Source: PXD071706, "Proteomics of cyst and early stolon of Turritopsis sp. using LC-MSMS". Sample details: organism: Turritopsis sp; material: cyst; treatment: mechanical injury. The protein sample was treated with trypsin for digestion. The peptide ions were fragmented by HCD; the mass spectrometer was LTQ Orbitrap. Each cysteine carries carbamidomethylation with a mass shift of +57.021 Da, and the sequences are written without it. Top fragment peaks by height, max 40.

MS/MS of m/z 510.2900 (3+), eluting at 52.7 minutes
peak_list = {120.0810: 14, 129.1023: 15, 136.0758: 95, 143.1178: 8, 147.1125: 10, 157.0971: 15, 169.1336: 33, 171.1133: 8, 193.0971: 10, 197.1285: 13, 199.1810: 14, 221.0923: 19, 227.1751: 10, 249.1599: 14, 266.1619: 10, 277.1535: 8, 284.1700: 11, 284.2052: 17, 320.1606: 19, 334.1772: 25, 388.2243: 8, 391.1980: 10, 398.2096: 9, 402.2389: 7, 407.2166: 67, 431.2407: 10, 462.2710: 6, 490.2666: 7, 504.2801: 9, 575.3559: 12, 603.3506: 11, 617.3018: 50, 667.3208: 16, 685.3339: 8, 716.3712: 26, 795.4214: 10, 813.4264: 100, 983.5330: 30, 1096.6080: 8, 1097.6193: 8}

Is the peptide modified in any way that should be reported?
No modification to report.

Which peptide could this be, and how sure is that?
VGYLLGIPVGEFHK
ID confidence: firm

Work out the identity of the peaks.
147.1125	y1
284.1700	y2
431.2407	y3
617.3018	y5
716.3712	y6
813.4264	y7
407.2166	y7^2
983.5330	y9
1096.6080	y10
157.0971	b2
320.1606	b3
603.3506	b6
266.1619	y2-18
795.4214	y7-18
398.2096	y7-18^2
129.1023	a2
575.3559	a6
504.2801	precursor-18^3
143.1178	int LG-28
169.1336	int PV-28
171.1133	int LG
193.0971	int GY-28
197.1285	int PV
199.1810	int LL-28
221.0923	int GY
227.1751	int LL
249.1599	int YL-28
277.1535	int YL
334.1772	int GYL
667.3208	int PVGEFH
120.0810	imm(F)
136.0758	imm(Y)
1097.6193	y10 M+1